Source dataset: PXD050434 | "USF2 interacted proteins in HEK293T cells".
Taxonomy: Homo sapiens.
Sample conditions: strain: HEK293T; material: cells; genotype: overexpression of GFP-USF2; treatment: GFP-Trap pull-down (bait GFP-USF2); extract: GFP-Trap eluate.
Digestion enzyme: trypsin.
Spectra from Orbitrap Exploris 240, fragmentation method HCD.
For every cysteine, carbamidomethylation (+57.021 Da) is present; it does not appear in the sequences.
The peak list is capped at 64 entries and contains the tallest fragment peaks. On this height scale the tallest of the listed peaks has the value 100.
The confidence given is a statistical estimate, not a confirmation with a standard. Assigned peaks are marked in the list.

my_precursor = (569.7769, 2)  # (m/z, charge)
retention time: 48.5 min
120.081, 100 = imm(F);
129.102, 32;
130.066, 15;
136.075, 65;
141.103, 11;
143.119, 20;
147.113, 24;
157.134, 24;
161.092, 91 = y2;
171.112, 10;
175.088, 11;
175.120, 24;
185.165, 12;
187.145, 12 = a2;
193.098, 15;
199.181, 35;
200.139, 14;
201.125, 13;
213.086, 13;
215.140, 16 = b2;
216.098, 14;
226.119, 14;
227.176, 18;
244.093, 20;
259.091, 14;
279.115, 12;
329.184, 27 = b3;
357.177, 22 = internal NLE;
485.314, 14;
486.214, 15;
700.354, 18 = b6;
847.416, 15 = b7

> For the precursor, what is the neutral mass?
1137.539 Da, where the mass equals 2 times (m/z − 1.00728).

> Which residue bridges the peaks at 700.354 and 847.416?
The two peaks differ by 147.062; this matches phenylalanine (F), residue mass 147.068.

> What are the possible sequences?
{"LTNLEEFMAA": 0.99}

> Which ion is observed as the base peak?
For m/z 120.081, the assignment is imm(F): the immonium ion of phenylalanine.

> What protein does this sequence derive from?
Protein flightless-1 homolog (FLII, Q13045), residues 316 to 325.

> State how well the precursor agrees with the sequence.
The mass error is +1.4 ppm, as the calculated m/z is 569.7761.